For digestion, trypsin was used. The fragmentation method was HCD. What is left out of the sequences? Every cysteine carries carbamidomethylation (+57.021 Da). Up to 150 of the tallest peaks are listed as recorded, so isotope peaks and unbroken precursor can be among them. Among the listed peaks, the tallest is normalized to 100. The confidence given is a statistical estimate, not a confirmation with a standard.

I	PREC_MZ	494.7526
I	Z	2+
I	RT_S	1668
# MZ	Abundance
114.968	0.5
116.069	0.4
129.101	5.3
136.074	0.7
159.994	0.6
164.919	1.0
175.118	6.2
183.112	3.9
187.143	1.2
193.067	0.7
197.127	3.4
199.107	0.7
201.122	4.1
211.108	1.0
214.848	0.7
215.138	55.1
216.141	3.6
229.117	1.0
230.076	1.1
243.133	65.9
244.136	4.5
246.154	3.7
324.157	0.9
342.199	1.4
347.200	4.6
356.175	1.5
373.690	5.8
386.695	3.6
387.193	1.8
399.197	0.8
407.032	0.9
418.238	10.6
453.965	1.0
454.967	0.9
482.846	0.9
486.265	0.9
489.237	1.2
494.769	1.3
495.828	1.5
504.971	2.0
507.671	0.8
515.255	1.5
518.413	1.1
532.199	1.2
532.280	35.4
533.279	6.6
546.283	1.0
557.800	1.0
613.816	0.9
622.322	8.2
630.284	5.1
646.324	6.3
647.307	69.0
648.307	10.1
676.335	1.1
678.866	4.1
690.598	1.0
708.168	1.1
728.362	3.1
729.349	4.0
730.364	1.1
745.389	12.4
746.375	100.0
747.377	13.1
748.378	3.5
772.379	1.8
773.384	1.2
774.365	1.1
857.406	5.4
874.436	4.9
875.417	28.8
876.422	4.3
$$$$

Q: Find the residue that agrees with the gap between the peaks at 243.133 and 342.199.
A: Gap 99.066: valine (V), residue mass 99.068.

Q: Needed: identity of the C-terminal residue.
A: Arginine [R].

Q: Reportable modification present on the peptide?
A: The answer is yes: deamidation on N4.

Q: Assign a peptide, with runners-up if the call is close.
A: IEVN(deam)NATAR [99%]

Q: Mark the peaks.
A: y1 = 175.118, y2 = 246.154, y3 = 347.200, y4 = 418.238, y5 = 532.280, y6 = 647.307, y6(2+) = 324.157, y7 = 746.375, y7(2+) = 373.690, y8 = 875.417, b2 = 243.133, b3 = 342.199, y5-NH3 = 515.255, y6-NH3 = 630.284, y7-H2O = 728.362, y7-NH3 = 729.349, y8-H2O = 857.406, a2 = 215.138, internal EV-CO = 201.122, internal EV-H2O = 211.108, internal EV = 229.117, internal N(deam)N = 230.076, a2 M+1 = 216.141, b2 M+1 = 244.136, y5 M+1 = 533.279, y6 M+1 = 648.307, y7 M+1 = 747.377, y7 M+2 = 748.378, y8 M+1 = 876.422

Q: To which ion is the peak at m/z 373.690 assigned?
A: The ion at m/z 373.690 is y7(2+), corresponding to the last 7 residues (VNNATAR), charge 2+.

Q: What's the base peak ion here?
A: Peak m/z 746.375 -> y7: the last 7 residues (VNNATAR), charge 1+.

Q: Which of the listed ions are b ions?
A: b2 and b3.